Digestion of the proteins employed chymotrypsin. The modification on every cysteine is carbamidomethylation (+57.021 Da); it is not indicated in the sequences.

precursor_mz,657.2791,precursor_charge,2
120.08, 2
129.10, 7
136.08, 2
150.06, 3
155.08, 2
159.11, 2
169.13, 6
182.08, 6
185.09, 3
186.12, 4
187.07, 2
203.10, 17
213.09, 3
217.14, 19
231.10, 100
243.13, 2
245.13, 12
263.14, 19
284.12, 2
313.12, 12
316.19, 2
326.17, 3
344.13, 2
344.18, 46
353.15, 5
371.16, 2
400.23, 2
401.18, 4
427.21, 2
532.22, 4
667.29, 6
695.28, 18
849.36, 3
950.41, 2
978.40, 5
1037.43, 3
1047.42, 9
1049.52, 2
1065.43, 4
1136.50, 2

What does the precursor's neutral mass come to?
In daltons, 1312.544, from (m/z − 1.00728) × 2.

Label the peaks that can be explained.
y1 +M = 150.06; b3 +RED = 401.18; b4 +M = 532.22; b5 +Y = 695.28; b7 +PG = 849.36; b8 +E = 978.40; b9 +S = 1065.43; b9-H2O = 1047.42; a5 = 667.29; a8 = 950.41; a9 = 1037.43; imm. Y = 136.08

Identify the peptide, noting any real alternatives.
REDMYPGESVM 99%

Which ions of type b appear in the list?
b3, b4, b5, b7, b8 and b9.

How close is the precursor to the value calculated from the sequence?
The expected m/z is 657.2787, making the error +0.7 ppm.

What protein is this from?
Endoplasmic reticulum oxidoreductin-1 (ero-1, Q7YTU4), residues 452 to 462.

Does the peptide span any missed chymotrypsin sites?
Zero missed sites.